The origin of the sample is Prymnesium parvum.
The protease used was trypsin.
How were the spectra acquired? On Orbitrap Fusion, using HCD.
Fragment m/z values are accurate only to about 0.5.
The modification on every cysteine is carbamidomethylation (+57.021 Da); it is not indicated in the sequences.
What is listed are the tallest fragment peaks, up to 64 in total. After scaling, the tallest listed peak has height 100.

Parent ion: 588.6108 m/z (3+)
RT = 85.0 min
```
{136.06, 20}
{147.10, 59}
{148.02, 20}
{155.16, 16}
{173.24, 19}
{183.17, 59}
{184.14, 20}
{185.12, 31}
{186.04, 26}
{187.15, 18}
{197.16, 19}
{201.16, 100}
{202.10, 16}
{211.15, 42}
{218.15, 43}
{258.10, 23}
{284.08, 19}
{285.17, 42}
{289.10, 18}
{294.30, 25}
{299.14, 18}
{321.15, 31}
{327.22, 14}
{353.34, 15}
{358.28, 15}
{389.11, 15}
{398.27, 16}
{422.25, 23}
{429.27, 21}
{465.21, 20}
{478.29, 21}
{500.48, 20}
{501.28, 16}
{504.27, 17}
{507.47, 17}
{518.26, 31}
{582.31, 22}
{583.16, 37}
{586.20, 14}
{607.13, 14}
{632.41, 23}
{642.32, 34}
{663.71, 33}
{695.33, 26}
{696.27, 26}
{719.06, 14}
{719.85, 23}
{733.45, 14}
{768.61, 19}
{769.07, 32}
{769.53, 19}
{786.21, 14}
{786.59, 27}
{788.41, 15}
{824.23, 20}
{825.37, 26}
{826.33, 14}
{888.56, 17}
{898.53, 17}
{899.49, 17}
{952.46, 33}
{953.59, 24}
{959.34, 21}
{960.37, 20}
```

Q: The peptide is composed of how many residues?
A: Number of residues: 17.

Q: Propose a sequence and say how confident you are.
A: VNAIEDVAGAELCGAM(ox)K (very high, 99%)

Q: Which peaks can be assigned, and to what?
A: y1 147.10 | y3 2+ 183.17 | b3 285.17 | y2 294.30 | b4 398.27 | y4 422.25 | y5 582.31 | b6 642.32 | y6 695.33 | y9 952.46 | y9 iso1 953.59

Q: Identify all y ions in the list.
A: y1, y2, y3, y4, y5, y6 and y9.